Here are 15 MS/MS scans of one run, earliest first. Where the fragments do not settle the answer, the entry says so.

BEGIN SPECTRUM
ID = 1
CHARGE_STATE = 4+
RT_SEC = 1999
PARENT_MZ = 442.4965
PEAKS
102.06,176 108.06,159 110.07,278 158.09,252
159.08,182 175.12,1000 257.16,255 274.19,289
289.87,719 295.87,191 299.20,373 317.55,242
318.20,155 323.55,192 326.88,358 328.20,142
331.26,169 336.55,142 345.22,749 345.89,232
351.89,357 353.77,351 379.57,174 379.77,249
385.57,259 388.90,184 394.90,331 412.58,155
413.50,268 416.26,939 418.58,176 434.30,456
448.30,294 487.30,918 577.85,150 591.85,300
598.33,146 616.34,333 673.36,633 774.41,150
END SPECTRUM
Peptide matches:
#1 [iTRAQ4plex]-K[iTRAQ4plex]K[iTRAQ4plex]S[Phospho]HTGEAAAVR (0.99)
Monoisotopic mass: 1765.9566 Da
Matched intensity: 56%
Cleavages seen: 8 of 11
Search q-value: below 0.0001
Source protein: Bcl-2-like protein 13 (Bcl2l13, P59017)
Organism: Mus musculus
Measured neutral mass: 1765.957 Da
Marked peaks: 102.06 imm. E | 110.07 imm. H | 158.09 y1-NH3 | 159.08 int TG | 175.12 y1 | 257.16 y2-NH3 | 274.19 y2 | 328.20 y3-NH3 | 345.22 y3 | 379.77 b3-H3PO4^2+ | 416.26 y4 | 448.30 b4-H3PO4^2+ | 487.30 y5 | 591.85 b7-H3PO4^2+ | 598.33 y6-H2O | 616.34 y6 | 673.36 y7 | 774.41 y8

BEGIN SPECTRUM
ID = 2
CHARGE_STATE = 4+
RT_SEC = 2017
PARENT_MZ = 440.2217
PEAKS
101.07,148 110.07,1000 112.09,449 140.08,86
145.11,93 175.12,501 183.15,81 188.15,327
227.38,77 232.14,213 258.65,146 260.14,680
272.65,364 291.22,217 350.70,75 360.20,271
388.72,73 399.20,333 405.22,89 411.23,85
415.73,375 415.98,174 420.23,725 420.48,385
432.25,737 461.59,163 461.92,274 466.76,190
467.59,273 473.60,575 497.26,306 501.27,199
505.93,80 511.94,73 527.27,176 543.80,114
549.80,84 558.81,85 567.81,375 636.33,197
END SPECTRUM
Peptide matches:
#1 [iTRAQ4plex]-DQRPSS[Phospho]PIRHQGR (0.95)
Monoisotopic mass: 1756.8604 Da
Matched intensity: 58%
Cleavages seen: 7 of 12
Source protein: Zinc finger CCCH domain-containing protein 13 (Zc3h13, E9Q784)
Organism: Mus musculus
Measured neutral mass: 1756.858 Da
Marked peaks: 101.07 imm. Q | 110.07 imm. H | 112.09 imm. R-NH3 | 145.11 intact tag | 175.12 y1 | 232.14 y2 | 260.14 b1 | 272.65 b3^2+ | 360.20 y3 | 399.20 b6-H3PO4^2+ | 415.73 p-H3PO4^4+ | 415.98 p-H3PO4^4+ 13C | 432.25 y7^2+ | 466.76 y8-H3PO4^2+ | 497.26 y4 | 527.27 b3-NH3 | 558.81 y10-H3PO4^2+ | 636.33 y5-NH3

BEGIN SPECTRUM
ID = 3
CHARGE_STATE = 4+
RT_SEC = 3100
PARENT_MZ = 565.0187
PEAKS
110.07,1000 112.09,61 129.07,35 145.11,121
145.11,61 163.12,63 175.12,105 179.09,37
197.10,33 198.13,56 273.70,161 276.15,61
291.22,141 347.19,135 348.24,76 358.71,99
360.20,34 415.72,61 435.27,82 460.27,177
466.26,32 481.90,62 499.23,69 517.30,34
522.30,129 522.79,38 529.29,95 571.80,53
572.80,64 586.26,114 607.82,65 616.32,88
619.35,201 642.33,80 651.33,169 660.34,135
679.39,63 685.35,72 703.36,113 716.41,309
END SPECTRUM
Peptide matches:
#1 [iTRAQ4plex]-MALSSSHSSEGRS[Phospho]PPSSGK[iTRAQ4plex] (0.60)
#2 [iTRAQ4plex]-MALS[Phospho]SSHSSEGRSPPSSGK[iTRAQ4plex] (0.15)
#3 [iTRAQ4plex]-MALSSSHSS[Phospho]EGRSPPSSGK[iTRAQ4plex] (0.10)
#4 [iTRAQ4plex]-MALSS[Phospho]SHSSEGRSPPSSGK[iTRAQ4plex] (0.05)
Source protein: Protein ECT2 (Ect2, Q07139)
Organism: Mus musculus
Measured neutral mass: 2256.046 Da
Marked peaks for the leading candidate: 110.07 imm. H | 112.09 imm. R-NH3 | 145.11 intact tag | 276.15 b1 | 291.22 y1 | 347.19 b2 | 348.24 y2 | 358.71 y6^2+ | 435.27 y3 | 460.27 b3 | 522.30 y4 | 529.29 b4-H2O | 607.82 y11-H3PO4^2+ | 616.32 b5-H2O | 619.35 y5 | 651.33 y12-H3PO4^2+ | 703.36 b6-H2O | 716.41 y6

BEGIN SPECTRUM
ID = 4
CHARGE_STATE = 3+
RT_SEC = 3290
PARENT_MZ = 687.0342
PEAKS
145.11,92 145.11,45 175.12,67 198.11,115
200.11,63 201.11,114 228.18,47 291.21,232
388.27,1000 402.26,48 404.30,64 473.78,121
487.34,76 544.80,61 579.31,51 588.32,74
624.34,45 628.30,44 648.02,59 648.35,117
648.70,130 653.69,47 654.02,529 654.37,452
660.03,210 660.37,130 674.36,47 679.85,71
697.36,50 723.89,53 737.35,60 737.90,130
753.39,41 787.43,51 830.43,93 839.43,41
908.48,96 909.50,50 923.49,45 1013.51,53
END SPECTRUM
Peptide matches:
#1 [iTRAQ4plex]-TRS[Phospho]ESEK[iTRAQ4plex]SAEVVPK[iTRAQ4plex] (0.55)
#2 [iTRAQ4plex]-TRSES[Phospho]EK[iTRAQ4plex]SAEVVPK[iTRAQ4plex] (0.40)
Source protein: Histone-lysine N-methyltransferase NSD3 (Nsd3, Q6P2L6)
Organism: Mus musculus
Measured neutral mass: 2058.081 Da
Marked peaks for the leading candidate: 145.11 intact tag | 291.21 y1 | 388.27 y2 | 402.26 b2 | 487.34 y3 | 544.80 b7-H3PO4^2+ | 588.32 b8-H3PO4^2+ | 628.30 b8-H2O^2+ | 654.37 p-H3PO4^3+ | 737.35 b10^2+ | 737.90 b11-H3PO4^2+ | 787.43 b12-H3PO4^2+

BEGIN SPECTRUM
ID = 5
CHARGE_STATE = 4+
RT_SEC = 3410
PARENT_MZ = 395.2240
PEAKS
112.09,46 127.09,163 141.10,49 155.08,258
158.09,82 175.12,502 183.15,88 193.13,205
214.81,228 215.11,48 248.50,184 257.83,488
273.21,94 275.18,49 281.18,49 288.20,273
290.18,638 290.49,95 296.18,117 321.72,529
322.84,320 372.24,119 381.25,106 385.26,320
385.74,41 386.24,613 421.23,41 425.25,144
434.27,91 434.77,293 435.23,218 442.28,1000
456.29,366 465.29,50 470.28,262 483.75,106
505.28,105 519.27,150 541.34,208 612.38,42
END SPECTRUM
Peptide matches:
#1 [iTRAQ4plex]-RK[iTRAQ4plex]S[Phospho]EPAVGPLR (0.99)
Monoisotopic mass: 1576.8694 Da
Matched intensity: 66%
Cleavages seen: 7 of 10
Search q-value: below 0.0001
Source protein: Sorbin and SH3 domain-containing protein 2 (Sorbs2, Q3UTJ2)
Organism: Mus musculus
Measured neutral mass: 1576.867 Da
Marked peaks: 112.09 imm. R-NH3 | 127.09 int GP-CO | 155.08 int GP | 158.09 y1-NH3 | 175.12 y1 | 193.13 y3^2+ | 288.20 y2 | 290.49 b4^3+ | 321.72 b3-H3PO4^2+ | 322.84 b5^3+ | 385.26 y3 | 386.24 b4-H3PO4^2+ | 425.25 y4-NH3 | 434.77 b5-H3PO4^2+ | 435.23 b4^2+ | 442.28 y4 | 470.28 b6-H3PO4^2+ | 483.75 b5^2+ | 519.27 b6^2+ | 541.34 y5 | 612.38 y6

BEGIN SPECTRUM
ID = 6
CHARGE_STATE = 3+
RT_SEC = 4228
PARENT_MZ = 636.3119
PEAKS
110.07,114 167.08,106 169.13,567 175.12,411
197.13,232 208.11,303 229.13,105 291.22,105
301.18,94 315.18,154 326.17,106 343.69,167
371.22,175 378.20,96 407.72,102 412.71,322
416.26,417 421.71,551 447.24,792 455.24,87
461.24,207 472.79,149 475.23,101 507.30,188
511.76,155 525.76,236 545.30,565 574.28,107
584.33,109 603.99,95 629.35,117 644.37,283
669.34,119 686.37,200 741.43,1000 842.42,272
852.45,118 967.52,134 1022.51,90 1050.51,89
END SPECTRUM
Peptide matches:
#1 [iTRAQ4plex]-ARQEGS[Phospho]SPEPVEGLAR (0.65)
#2 [iTRAQ4plex]-ARQEGSS[Phospho]PEPVEGLAR (0.35)
Source protein: Bcl-2-binding component 3 (Bbc3, Q99ML1)
Organism: Mus musculus
Measured neutral mass: 1905.914 Da
Marked peaks for the leading candidate: 169.13 int PV-CO | 175.12 y1 | 197.13 int PV | 229.13 y2-NH3 | 315.18 b4^2+ | 326.17 int EPV | 343.69 b5^2+ | 371.22 y7^2+ | 378.20 b6-H3PO4^2+ | 416.26 y4 | 421.71 b7-H3PO4^2+ | 545.30 y5 | 629.35 b4 | 644.37 y6 | 669.34 b5-NH3 | 686.37 b5 | 741.43 y7 | 842.42 b7-H3PO4 | 852.45 y8-H2O | 967.52 y9

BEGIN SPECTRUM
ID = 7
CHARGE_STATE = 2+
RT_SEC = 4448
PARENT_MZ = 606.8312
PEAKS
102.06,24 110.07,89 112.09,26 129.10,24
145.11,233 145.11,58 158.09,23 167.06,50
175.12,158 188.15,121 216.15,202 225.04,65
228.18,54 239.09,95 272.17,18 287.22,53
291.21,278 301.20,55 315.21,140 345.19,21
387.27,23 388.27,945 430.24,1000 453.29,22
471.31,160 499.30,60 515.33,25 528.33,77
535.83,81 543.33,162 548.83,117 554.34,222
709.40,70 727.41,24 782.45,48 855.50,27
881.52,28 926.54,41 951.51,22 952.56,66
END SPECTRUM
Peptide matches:
#1 [iTRAQ4plex]-AVDITT[Phospho]PK[iTRAQ4plex] (0.98)
Monoisotopic mass: 1211.6406 Da
Matched intensity: 67%
Cleavages seen: 6 of 7
Source protein: PC4 and SFRS1-interacting protein (Psip1, Q99JF8)
Organism: Mus musculus
Measured neutral mass: 1211.648 Da
Marked peaks: 145.11 intact tag | 188.15 a1 | 216.15 b1 | 287.22 a2 | 291.21 y1 | 315.21 b2 | 388.27 y2 | 430.24 b3 | 471.31 y3-H3PO4 | 515.33 a4 | 543.33 b4 | 727.41 b6-H3PO4

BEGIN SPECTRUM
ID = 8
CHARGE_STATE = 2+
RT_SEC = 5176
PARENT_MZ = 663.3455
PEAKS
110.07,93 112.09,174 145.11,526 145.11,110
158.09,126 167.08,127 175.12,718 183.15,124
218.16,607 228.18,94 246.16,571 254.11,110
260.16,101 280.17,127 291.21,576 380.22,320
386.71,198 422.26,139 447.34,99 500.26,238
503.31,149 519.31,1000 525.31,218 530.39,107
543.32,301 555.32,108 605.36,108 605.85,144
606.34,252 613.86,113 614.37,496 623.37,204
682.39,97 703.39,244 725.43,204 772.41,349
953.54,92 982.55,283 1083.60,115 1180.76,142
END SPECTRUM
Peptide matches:
#1 [iTRAQ4plex]-TPLS[Phospho]PSPMK[iTRAQ4plex] (0.95)
Monoisotopic mass: 1324.6706 Da
Matched intensity: 50%
Cleavages seen: 6 of 8
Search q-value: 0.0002
Source protein: Cytospin-A (Specc1l, Q2KN98)
Organism: Mus musculus
Measured neutral mass: 1324.676 Da
Marked peaks: 145.11 intact tag | 218.16 a1 | 246.16 b1 | 291.21 y1 | 386.71 y6-H3PO4^2+ | 422.26 y2 | 519.31 y3 | 525.31 b4-H3PO4 | 606.34 y4 | 703.39 y5 | 772.41 y6-H3PO4 | 982.55 y8-H3PO4

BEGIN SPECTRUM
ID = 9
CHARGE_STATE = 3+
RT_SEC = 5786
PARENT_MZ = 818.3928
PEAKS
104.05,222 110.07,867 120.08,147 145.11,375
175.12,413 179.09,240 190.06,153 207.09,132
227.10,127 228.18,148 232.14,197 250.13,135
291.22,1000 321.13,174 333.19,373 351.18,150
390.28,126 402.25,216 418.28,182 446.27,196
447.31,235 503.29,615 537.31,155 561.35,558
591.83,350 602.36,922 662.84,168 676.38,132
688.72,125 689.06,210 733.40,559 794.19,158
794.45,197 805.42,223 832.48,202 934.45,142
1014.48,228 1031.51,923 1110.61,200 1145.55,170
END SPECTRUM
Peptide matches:
#1 [iTRAQ4plex]-STIGVMVTAS[Phospho]HNPEEDNGVK[iTRAQ4plex] (0.55)
#2 [iTRAQ4plex]-STIGVMVT[Phospho]ASHNPEEDNGVK[iTRAQ4plex] (0.45)
Source protein: Phosphoacetylglucosamine mutase (Pgm3, Q9CYR6)
Organism: Mus musculus
Measured neutral mass: 2452.157 Da
Marked peaks for the leading candidate: 104.05 imm. M | 110.07 imm. H | 145.11 intact tag | 227.10 int PE | 232.14 b1 | 291.22 y1 | 333.19 b2 | 390.28 y2 | 418.28 a3 | 446.27 b3 | 447.31 y3 | 503.29 b4 | 561.35 y4 | 602.36 b5 | 662.84 b12-H3PO4^2+ | 676.38 y5 | 733.40 b6 | 805.42 y6 | 832.48 b7 | 934.45 y7 | 1014.48 y8-NH3 | 1031.51 y8 | 1145.55 y9

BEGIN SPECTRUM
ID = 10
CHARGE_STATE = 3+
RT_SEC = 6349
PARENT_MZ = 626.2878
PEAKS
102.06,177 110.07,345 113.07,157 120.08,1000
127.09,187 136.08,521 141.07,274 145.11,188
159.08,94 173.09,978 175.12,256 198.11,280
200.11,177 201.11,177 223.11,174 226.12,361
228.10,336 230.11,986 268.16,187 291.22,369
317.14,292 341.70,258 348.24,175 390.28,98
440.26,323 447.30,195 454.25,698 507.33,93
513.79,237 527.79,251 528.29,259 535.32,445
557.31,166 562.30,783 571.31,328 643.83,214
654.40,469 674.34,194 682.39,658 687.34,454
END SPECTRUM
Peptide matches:
#1 [iTRAQ4plex]-RPHFPQFS[Phospho]YSASGTA (0.65)
#2 [iTRAQ4plex]-RPHFPQFSYSASGT[Phospho]A (0.25)
#3 [iTRAQ4plex]-RPHFPQFSYS[Phospho]ASGTA (0.05)
Source protein: RAC-alpha serine/threonine-protein kinase (Akt1, P31750)
Organism: Mus musculus
Measured neutral mass: 1875.842 Da
Marked peaks for the leading candidate: 110.07 imm. H | 120.08 imm. F | 136.08 imm. Y | 141.07 int SA-H2O | 145.11 intact tag | 159.08 int SA | 173.09 y2-H2O | 226.12 int PQ | 230.11 y3-H2O | 268.16 b3^2+ | 317.14 y4-H2O | 341.70 b4^2+ | 454.25 b6^2+ | 507.33 a3 | 527.79 b7^2+ | 528.29 b7^2+ 13C | 535.32 b3 | 562.30 b8-H3PO4^2+ | 643.83 b9-H3PO4^2+ | 654.40 a4 | 682.39 b4 | 687.34 b10-H3PO4^2+

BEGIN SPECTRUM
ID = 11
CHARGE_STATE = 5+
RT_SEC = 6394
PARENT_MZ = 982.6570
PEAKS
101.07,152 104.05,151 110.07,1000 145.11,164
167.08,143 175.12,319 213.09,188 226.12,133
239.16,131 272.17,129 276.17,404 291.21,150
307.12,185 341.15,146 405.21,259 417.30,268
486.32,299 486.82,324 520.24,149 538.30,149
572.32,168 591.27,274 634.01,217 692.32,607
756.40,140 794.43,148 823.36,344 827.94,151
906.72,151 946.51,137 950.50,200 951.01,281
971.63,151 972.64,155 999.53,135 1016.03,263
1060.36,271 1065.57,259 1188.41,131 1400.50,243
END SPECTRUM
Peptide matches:
#1 [iTRAQ4plex]-K[iTRAQ4plex]PSELNGEASK[iTRAQ4plex]S[Phospho]QEMVHLVNK[iTRAQ4plex]EPSET[Phospho]PDQC[Carbamidomethyl]MTADETR (0.25)
#2 [iTRAQ4plex]-K[iTRAQ4plex]PSELNGEAS[Phospho]K[iTRAQ4plex]SQEMVHLVNK[iTRAQ4plex]EPSET[Phospho]PDQC[Carbamidomethyl]MTADETR (0.20)
#3 [iTRAQ4plex]-K[iTRAQ4plex]PS[Phospho]ELNGEASK[iTRAQ4plex]SQEMVHLVNK[iTRAQ4plex]EPSET[Phospho]PDQC[Carbamidomethyl]MTADETR (0.10)
#4 [iTRAQ4plex]-K[iTRAQ4plex]PSELNGEASK[iTRAQ4plex]S[Phospho]QEMVHLVNK[iTRAQ4plex]EPS[Phospho]ETPDQC[Carbamidomethyl]MTADETR (0.10)
#5 none of these (0.35)
Measured neutral mass: 4908.249 Da
Marked peaks for the leading candidate: 101.07 imm. Q | 104.05 imm. M | 110.07 imm. H | 145.11 intact tag | 175.12 y1 | 213.09 int PD | 276.17 y2 | 341.15 int PDQ | 405.21 y3 | 417.30 b1 | 520.24 y4 | 572.32 b8^2+ | 591.27 y5 | 692.32 y6 | 823.36 y7 | 950.50 b14-H3PO4^2+ | 1016.03 b15-H3PO4^2+ | 1065.57 b16-H3PO4^2+

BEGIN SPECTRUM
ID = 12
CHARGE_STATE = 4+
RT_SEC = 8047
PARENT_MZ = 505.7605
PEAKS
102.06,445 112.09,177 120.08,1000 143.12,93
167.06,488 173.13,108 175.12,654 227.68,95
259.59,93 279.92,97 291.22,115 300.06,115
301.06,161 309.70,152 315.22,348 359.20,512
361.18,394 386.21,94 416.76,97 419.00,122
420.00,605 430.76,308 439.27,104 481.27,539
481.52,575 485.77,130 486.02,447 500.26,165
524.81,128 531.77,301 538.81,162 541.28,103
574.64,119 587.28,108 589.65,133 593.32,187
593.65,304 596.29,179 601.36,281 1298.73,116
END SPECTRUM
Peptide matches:
#1 [iTRAQ4plex]-GLFRLES[Phospho]FESLRGER (0.95)
Monoisotopic mass: 2019.0061 Da
Matched intensity: 60%
Cleavages seen: 6 of 14
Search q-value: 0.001
Source protein: Rho guanine nucleotide exchange factor 2 (Arhgef2, Q60875)
Organism: Mus musculus
Measured neutral mass: 2019.013 Da
Marked peaks: 102.06 imm. E | 112.09 imm. R-NH3 | 120.08 imm. F | 175.12 y1 | 309.70 b4^2+ | 315.22 b2 | 359.20 y6^2+ | 361.18 y3 | 430.76 b6^2+ | 481.27 p-H3PO4^4+ | 481.52 p-H3PO4^4+ 13C | 500.26 y4-NH3 | 531.77 y9-H3PO4^2+ | 538.81 b8-H3PO4^2+ | 596.29 y10-H3PO4^2+ | 601.36 b4-NH3

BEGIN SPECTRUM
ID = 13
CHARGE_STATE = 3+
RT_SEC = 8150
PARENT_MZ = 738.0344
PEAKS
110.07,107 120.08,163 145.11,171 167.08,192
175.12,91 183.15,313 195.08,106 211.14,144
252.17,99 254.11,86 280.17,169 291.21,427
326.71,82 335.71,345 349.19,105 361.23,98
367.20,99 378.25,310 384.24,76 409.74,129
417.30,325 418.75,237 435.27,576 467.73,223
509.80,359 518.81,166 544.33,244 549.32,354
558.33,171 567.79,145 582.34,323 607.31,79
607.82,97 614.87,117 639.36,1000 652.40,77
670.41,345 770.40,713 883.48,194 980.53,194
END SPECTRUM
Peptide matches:
#1 [iTRAQ4plex]-K[iTRAQ4plex]PSS[Phospho]PS[Phospho]LSPLMGFGSK[iTRAQ4plex] (0.55)
#2 [iTRAQ4plex]-K[iTRAQ4plex]PSS[Phospho]PSLS[Phospho]PLMGFGSK[iTRAQ4plex] (0.25)
#3 [iTRAQ4plex]-K[iTRAQ4plex]PS[Phospho]SPS[Phospho]LSPLMGFGSK[iTRAQ4plex] (0.10)
#4 [iTRAQ4plex]-K[iTRAQ4plex]PS[Phospho]SPSLS[Phospho]PLMGFGSK[iTRAQ4plex] (0.05)
Source protein: Partitioning defective 3 homolog B (Pard3b, Q9CSB4)
Organism: Mus musculus
Measured neutral mass: 2211.081 Da
Marked peaks for the leading candidate: 120.08 imm. F | 145.11 intact tag | 183.15 int PL-CO | 211.14 int PL | 291.21 y1 | 335.71 b4-H3PO4^2+ | 378.25 y2 | 384.24 b5-H3PO4^2+ | 417.30 b1 | 435.27 y3 | 467.73 b6-H3PO4^2+ | 567.79 b8-H3PO4^2+ | 582.34 y4 | 639.36 y5 | 670.41 b4-H3PO4 | 770.40 y6 | 883.48 y7 | 980.53 y8

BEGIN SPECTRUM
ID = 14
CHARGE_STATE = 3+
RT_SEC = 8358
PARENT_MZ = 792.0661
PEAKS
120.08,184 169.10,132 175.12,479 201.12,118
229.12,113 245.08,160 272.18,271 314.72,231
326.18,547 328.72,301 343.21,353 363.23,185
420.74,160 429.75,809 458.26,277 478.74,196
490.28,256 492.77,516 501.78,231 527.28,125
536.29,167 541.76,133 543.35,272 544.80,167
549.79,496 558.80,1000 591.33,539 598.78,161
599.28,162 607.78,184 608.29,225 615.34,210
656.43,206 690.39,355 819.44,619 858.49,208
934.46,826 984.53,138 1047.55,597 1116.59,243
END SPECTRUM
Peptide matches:
#1 [iTRAQ4plex]-K[iTRAQ4plex]GS[Phospho]ISDGSNILDEVTFPAR (0.99)
Monoisotopic mass: 2373.1821 Da
Matched intensity: 83%
Cleavages seen: 10 of 18
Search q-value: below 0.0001
Source protein: Membrane protein MLC1 (Mlc1, Q8VHK5)
Organism: Mus musculus
Measured neutral mass: 2373.176 Da
Marked peaks: 120.08 imm. F | 169.10 int PA | 175.12 y1 | 201.12 int IS | 229.12 int LD | 245.08 int DE | 272.18 b3-H3PO4^2+ | 326.18 y3-NH3 | 328.72 b4-H3PO4^2+ | 343.21 y3 | 429.75 b6-H3PO4^2+ | 458.26 b7-H3PO4^2+ | 478.74 b6^2+ | 490.28 y4 | 501.78 b8-H3PO4^2+ | 541.76 b8-H2O^2+ | 543.35 b3-H3PO4 | 558.80 b9-H3PO4^2+ | 591.33 y5 | 598.78 b9-H2O^2+ | 599.28 b9-H2O^2+ 13C | 607.78 b9^2+ | 608.29 b9^2+ 13C | 615.34 b10-H3PO4^2+ | 656.43 b4-H3PO4 | 690.39 y6 | 819.44 y7 | 858.49 b6-H3PO4 | 934.46 y8 | 1047.55 y9 | 1116.59 b9-H3PO4

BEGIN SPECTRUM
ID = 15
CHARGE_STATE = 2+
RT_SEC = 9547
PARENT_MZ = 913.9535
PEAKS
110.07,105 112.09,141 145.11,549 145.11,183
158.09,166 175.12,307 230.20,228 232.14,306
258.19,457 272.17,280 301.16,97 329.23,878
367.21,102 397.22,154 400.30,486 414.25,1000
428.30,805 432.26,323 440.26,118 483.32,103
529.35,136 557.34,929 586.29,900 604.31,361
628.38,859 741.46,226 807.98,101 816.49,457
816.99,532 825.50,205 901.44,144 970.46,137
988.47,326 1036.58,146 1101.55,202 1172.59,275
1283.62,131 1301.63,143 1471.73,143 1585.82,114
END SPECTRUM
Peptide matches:
#1 [iTRAQ4plex]-LAVEALSSLDGDLS[Phospho]GR (0.60)
#2 [iTRAQ4plex]-LAVEALSS[Phospho]LDGDLSGR (0.35)
Source protein: Creatine kinase B-type (Ckb, Q04447)
Organism: Mus musculus
Measured neutral mass: 1825.892 Da
Marked peaks for the leading candidate: 112.09 imm. R-NH3 | 145.11 intact tag | 158.09 y1-NH3 | 175.12 y1 | 230.20 a1 | 232.14 y2 | 258.19 b1 | 301.16 y3-H3PO4 | 329.23 b2 | 400.30 a3 | 414.25 y4-H3PO4 | 428.30 b3 | 529.35 a4 | 557.34 b4 | 586.29 y6-H3PO4 | 628.38 b5 | 741.46 b6 | 901.44 y9-H3PO4 | 988.47 y10-H3PO4 | 1101.55 y11-H3PO4 | 1172.59 y12-H3PO4 | 1301.63 y13-H3PO4 | 1471.73 y15-H3PO4

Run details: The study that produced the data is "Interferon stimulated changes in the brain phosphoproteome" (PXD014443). Sample: Mus musculus. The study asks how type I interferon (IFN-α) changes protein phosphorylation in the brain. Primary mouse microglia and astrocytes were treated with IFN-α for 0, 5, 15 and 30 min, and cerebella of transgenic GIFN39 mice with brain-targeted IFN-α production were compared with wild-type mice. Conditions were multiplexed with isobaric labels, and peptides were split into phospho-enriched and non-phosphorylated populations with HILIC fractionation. Sample details: material: primary astrocytes; extract: singly phosphorylated peptides; fraction: 2. Enzymatic digestion was performed using trypsin. Source instrument: Q Exactive.